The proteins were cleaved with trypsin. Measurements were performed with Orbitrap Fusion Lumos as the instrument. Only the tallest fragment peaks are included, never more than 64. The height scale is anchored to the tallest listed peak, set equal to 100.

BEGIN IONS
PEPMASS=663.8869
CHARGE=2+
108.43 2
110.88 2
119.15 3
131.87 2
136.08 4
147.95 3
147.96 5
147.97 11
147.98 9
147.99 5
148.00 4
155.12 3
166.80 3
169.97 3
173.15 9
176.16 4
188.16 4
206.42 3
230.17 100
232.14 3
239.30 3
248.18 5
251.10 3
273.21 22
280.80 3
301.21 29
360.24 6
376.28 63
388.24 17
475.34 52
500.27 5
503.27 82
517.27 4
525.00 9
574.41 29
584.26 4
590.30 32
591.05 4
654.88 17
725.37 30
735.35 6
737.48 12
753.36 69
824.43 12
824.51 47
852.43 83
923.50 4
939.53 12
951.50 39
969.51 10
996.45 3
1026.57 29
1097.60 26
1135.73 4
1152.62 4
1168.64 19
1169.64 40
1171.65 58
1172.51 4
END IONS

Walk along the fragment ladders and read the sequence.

The precursor at m/z 663.8869 with charge 2+ has a neutral mass of 1325.759 Da.

Here is the y series, read from the C-terminus and starting from water plus a proton (19.018):
y1 376.28: +357.26 = K(+229.16)
y2 475.34: +99.06 = V
y3 574.41: +99.07 = V
y4 737.48: +163.07 = Y
y5 824.51: +87.03 = S
y6 939.53: +115.02 = D
y7 1026.57: +87.04 = S
Final y -> MH+: 300.20 = A with the terminal +229.16

b series | from N-terminus | start H+ (1.007):
b1 301.21: +300.20 = A with the terminal +229.16
b2 388.24: +87.03 = S
b3 503.27: +115.03 = D
b4 590.30: +87.03 = S
b5 753.36: +163.06 = Y
b6 852.43: +99.07 = V
b7 951.50: +99.07 = V
Step from the final b ion to the whole peptide (MH+ - H2O): 357.26 = K(+229.16)

Match: (+229.16)-ASDSYVVK(+229.16), calculated mass 1325.760 Da.

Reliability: 0.99
Marked peaks: 376.28 [y1 +K(+229.16)] | 475.34 [y2 +V] | 574.41 [y3 +V] | 737.48 [y4 +Y] | 824.51 [y5 +S] | 939.53 [y6 +D] | 1026.57 [y7 +S] | 301.21 [b1 +(+229.16)-A] | 388.24 [b2 +S] | 503.27 [b3 +D] | 590.30 [b4 +S] | 753.36 [b5 +Y] | 852.43 [b6 +V] | 951.50 [b7 +V] | 735.35 [b5-H2O] | 273.21 [a1] | 360.24 [a2] | 725.37 [a5] | 824.43 [a6] | 923.50 [a7] | 654.88 [p-H2O^2] | 251.10 [internal SY] | 136.08 [Y immonium] | 230.17 [whole tag]